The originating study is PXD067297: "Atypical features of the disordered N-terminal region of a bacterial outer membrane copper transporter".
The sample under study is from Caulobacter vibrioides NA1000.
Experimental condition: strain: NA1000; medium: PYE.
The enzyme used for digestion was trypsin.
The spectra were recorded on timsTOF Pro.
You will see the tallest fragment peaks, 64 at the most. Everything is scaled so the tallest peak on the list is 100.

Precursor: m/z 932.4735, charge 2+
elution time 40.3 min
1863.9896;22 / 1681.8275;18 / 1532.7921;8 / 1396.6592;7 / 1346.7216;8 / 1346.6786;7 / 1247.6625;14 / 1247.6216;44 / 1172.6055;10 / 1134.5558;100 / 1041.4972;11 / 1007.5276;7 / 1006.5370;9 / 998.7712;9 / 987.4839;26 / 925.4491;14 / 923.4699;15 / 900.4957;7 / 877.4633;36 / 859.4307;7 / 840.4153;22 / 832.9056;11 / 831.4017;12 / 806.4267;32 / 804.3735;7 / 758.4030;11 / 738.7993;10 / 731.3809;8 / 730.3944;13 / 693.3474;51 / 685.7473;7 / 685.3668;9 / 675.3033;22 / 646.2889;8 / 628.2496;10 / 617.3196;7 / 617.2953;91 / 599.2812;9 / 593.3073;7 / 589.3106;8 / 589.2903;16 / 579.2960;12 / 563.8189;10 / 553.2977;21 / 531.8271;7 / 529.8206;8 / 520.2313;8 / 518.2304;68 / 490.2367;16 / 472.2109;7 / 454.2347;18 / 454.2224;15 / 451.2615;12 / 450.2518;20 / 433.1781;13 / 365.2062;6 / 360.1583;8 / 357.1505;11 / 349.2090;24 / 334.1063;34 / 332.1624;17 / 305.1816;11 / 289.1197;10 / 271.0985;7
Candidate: ALM(+15.99)GEVIEQALNETTTK [0.99]
Modifications: oxidation on M3 | Matched intensity: 62% | Cleavages seen: 12 of 16 | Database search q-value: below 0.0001
Assigned peaks: {"b3": 332.1624, "int M(+15.99)GE": 334.1063, "y3": 349.2090, "int M(+15.99)GEV": 433.1781, "y4": 450.2518, "a5": 490.2367, "b5": 518.2304, "b6-CH4SO": 553.2977, "y5": 579.2960, "b6-H2O": 599.2812, "b6": 617.2953, "y6": 693.3474, "b7": 730.3944, "y7": 806.4267, "y15-H2O 2+": 831.4017, "y15 2+": 840.4153, "b8": 859.4307, "y8": 877.4633, "precursor-H2O 2+": 923.4699, "b9": 987.4839, "b10-NH3": 1041.4972, "y10": 1134.5558, "y11": 1247.6625, "y12": 1346.7216, "b13-H2O": 1396.6592, "y14": 1532.7921}